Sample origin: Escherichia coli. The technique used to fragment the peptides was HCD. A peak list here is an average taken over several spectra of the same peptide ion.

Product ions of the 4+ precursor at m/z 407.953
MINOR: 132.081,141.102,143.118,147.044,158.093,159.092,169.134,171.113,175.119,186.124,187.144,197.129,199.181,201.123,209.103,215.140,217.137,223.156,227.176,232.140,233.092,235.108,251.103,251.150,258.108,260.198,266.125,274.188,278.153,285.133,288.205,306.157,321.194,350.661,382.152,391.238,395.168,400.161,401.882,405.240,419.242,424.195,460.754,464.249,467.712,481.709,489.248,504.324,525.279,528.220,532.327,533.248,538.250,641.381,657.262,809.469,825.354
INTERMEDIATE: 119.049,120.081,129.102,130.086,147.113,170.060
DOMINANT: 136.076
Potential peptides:
  YDFHQEPAHILMK - 0.80
  YN[Deamidated]FHQEPAHILMK - 0.05
Annotation (first sequence): 147.113 y1, 278.153 y2, 391.238 y3, 504.324 y4, 641.381 y5, 321.194 y5++, 809.469 y7, 405.240 y7++, 401.882 y10+++, 489.248 y12+++, 129.102 y1-H2O, 130.086 y1-NH3, 460.754 y8-H2O++, 525.279 y9-NH3++, 251.103 a2, 199.181 internal-IL-CO, 209.103 internal-AH, 223.156 internal-HI-CO, 227.176 internal-IL, 251.150 internal-HI, 258.108 internal-QE, 266.125 internal-HQ, 285.133 internal-FH, 306.157 internal-PAH, 395.168 internal-HQE, 400.161 internal-DFH, 419.242 internal-PAHI, 528.220 internal-DFHQ, 532.327 internal-PAHIL, 120.081 immonium F, 136.076 immonium Y